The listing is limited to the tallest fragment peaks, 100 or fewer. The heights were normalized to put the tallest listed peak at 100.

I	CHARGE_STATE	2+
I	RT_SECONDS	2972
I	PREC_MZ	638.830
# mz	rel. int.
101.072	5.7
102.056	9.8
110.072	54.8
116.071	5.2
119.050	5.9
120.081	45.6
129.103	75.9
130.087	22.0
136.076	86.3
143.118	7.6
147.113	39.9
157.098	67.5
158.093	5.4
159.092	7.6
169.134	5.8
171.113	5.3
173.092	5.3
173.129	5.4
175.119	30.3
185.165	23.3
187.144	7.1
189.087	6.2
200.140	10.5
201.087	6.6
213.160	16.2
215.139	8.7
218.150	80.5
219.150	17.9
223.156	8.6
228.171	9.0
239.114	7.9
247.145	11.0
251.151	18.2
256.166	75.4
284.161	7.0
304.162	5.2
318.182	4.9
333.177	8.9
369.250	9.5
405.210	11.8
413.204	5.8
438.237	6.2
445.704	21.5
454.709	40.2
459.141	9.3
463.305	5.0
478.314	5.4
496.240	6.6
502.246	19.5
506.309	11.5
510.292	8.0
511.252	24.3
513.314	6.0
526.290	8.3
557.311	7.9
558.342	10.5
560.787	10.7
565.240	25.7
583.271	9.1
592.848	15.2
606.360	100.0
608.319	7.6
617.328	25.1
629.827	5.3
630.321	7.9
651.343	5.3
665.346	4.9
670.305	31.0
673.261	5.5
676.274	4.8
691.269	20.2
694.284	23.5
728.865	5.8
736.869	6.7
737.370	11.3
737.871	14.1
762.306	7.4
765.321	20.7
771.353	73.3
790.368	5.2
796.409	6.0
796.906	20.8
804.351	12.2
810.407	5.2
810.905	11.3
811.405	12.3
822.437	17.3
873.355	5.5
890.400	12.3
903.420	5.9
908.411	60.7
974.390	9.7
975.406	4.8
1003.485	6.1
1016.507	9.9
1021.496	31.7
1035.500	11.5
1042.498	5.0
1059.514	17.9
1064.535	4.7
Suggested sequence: [Carbamyl]-LVLHTSSYDAK - 0.99
Molecular formula: C56H89N15O19 | Calculated monoisotopic mass: 1275.6459 Da | Share of listed intensity explained: 58% | Protein: Protein-arginine deiminase type-3 (PADI3, Q9ULW8) | Position in protein: 199-209 | Protein's organism: Homo sapiens | Neutral mass: 1275.645 Da | Order taken from the database: none
Interpreted peaks: 147.113 [y1+]; 218.150 [y2+]; 333.177 [y3+]; 496.240 [y4+]; 583.271 [y5+]; 670.305 [y6+]; 771.353 [y7+]; 908.411 [y8+]; 454.709 [y8++]; 1021.496 [y9+]; 511.252 [y9++]; 560.787 [y10++]; 157.098 [b1+]; 256.166 [b2+]; 369.250 [b3+]; 506.309 [b4+]; 1059.514 [b9+]; 130.087 [y1-NH3+]; 200.140 [y2-H2O+]; 890.400 [y8-H2O+]; 445.704 [y8-H2O++]; 1003.485 [y9-H2O+]; 502.246 [y9-H2O++]; 129.103 [a1+]; 228.171 [a2+]; 478.314 [a4+]; 629.827 [precursor-H2O++]; 630.321 [precursor-NH3++]; 185.165 [internal-VL-CO]; 189.087 [internal-TS]; 213.160 [internal-VL]; 223.156 [internal-LH-CO]; 239.114 [internal-HT]; 251.151 [internal-LH]; 110.072 [Imm-H]; 136.076 [Imm-Y]

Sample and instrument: The analysed material came from Homo sapiens. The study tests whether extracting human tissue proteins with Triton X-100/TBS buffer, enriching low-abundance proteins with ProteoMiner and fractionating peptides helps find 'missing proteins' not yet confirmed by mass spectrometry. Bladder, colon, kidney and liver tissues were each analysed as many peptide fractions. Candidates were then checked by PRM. Conditions of this sample: material: bladder tissue; method: LC-MS/MS, Q Exactive HF. Digestion of the proteins employed trypsin. Note that fragmentation was by HCD.